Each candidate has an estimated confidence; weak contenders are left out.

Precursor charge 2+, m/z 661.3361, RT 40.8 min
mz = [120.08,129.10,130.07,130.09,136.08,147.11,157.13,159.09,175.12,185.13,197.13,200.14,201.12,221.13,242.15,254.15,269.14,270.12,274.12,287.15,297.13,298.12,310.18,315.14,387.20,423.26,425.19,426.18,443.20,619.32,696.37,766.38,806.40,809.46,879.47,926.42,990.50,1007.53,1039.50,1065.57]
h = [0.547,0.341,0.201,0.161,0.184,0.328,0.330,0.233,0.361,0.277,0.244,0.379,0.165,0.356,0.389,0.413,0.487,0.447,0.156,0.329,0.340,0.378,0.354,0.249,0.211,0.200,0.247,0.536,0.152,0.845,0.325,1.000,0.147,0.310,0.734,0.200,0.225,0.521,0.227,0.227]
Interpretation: QWQLFGTQASR (secure, 99%)
Theoretical neutral mass: 1320.6575 Da
Precursor mass error: +0.1 ppm
Bond coverage: 5 of 10
Measured neutral mass: 1320.658 Da
Order taken from the database: Q1-W2, G6-S10
Annotated peaks: 175.12 is y1 +R; 619.32 is y6; 766.38 is y7 +F; 879.47 is y8 +L; 1007.53 is y9 +Q; 315.14 is b2 +QW; 443.20 is b3 +Q; 990.50 is y9-NH3; 298.12 is b2-NH3; 425.19 is b3-H2O; 426.18 is b3-NH3; 287.15 is a2; 242.15 is int. QL; 120.08 is immonium F; 159.09 is immonium W

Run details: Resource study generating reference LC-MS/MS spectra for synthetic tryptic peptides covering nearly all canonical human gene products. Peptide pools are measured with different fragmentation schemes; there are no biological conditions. Note that fragmentation was by HCD. Source: synthetic peptides.